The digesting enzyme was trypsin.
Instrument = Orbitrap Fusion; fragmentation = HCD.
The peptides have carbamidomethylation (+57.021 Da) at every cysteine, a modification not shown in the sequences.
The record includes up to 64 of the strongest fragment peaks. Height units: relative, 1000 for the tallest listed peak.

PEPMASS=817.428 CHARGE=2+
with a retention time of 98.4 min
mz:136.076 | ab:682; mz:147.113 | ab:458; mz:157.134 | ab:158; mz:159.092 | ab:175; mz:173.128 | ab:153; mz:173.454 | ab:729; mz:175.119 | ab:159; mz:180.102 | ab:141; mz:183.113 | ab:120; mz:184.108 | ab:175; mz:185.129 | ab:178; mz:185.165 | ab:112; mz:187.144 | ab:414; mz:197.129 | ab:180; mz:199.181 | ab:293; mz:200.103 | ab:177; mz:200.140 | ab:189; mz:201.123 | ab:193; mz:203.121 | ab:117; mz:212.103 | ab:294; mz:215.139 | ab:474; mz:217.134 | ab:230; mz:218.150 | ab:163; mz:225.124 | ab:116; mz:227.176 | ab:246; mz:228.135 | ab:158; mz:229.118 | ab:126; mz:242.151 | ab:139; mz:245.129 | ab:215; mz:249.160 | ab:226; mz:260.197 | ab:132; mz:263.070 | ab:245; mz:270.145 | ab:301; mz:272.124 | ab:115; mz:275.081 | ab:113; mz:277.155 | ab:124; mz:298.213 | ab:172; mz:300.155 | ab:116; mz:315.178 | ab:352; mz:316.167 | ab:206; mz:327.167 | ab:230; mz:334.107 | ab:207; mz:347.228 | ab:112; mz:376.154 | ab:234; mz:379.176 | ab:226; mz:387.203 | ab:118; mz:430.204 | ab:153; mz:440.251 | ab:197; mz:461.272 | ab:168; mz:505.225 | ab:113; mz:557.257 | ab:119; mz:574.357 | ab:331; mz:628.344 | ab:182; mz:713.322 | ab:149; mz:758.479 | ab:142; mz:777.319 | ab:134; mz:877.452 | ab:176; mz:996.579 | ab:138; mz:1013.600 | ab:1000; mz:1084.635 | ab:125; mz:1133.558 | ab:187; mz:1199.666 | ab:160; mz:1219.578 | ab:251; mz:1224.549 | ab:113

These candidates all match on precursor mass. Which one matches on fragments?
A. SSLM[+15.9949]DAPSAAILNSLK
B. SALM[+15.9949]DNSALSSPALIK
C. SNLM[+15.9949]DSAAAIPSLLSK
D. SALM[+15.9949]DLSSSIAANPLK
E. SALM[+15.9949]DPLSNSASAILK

Result: A, SSLM[+15.9949]DAPSAAILNSLK. Series b and y, matched ions: 9 for A, 2 for B, 2 for C, 2 for D and 2 for E.

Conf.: 99%
Peak identities:
ion	m/z
y10	1013.60
y1	147.11
y5	574.36
b3-H2O	270.15
int LM[+15.9949]D	376.15
int APSA	327.17
int M[+15.9949]DA	334.11
int PSAAI	440.25
int AIL	298.21
y4	461.27
y12	1199.67
y7	758.48
y10-NH3	996.58
y2	260.20
y11	1084.64
b6-CH4SO	557.26
y3	347.23